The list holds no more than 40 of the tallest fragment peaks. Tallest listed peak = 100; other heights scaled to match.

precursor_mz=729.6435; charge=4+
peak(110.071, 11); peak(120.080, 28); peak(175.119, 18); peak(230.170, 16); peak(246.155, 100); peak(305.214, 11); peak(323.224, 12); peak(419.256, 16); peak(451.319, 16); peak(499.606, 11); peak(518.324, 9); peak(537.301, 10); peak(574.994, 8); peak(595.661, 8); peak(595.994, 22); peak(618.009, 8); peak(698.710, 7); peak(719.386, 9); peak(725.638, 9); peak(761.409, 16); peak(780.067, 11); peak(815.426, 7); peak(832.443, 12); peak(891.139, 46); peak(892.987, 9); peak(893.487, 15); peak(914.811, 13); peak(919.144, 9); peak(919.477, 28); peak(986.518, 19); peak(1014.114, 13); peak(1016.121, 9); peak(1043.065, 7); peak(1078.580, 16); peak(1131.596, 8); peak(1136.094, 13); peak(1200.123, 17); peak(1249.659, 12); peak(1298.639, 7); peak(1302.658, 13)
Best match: [+304.2071]-NVQDAIADAEQRGEHALK[+304.2071]DAR
Assignment confidence: 90%
Elemental formula: C110[13C]14H205N35[15N]4O41; Precursor error: -2.0 ppm; Intensity explained: 38%; Bonds covered: 7 of 20; Source protein: Keratin, type II cytoskeletal 2 epidermal (KRT2, P35908); Taxon: Homo sapiens; Measured neutral mass: 2914.545 Da; Order not shown by the fragments: Q3-D4, I6-D8, A9-D19
Assignments:
peak(110.071, 11) (imm H); peak(120.080, 28) (?); peak(175.119, 18) (y1); peak(230.170, 16) (?); peak(246.155, 100) (y2); peak(305.214, 11) (tag ion); peak(323.224, 12) (?); peak(419.256, 16) (b1); peak(451.319, 16) (?); peak(499.606, 11) (?); peak(518.324, 9) (b2); peak(537.301, 10) (?); peak(574.994, 8) (?); peak(595.661, 8) (y13(3+)); peak(595.994, 22) (?); peak(618.009, 8) (?); peak(698.710, 7) (?); peak(719.386, 9) (?); peak(725.638, 9) (?); peak(761.409, 16) (b4); peak(780.067, 11) (?); peak(815.426, 7) (b5-NH3); peak(832.443, 12) (b5); peak(891.139, 46) (?); peak(892.987, 9) (y13(2+)); peak(893.487, 15) (y13(2+) isotope); peak(914.811, 13) (?); peak(919.144, 9) (?); peak(919.477, 28) (?); peak(986.518, 19) (?); peak(1014.114, 13) (?); peak(1016.121, 9) (?); peak(1043.065, 7) (?); peak(1078.580, 16) (?); peak(1131.596, 8) (b8); peak(1136.094, 13) (?); peak(1200.123, 17) (?); peak(1249.659, 12) (?); peak(1298.639, 7) (?); peak(1302.658, 13) (?)

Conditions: Derived from Homo sapiens. Proteins were digested with trypsin. How were the spectra acquired? On Orbitrap Exploris 480, using HCD.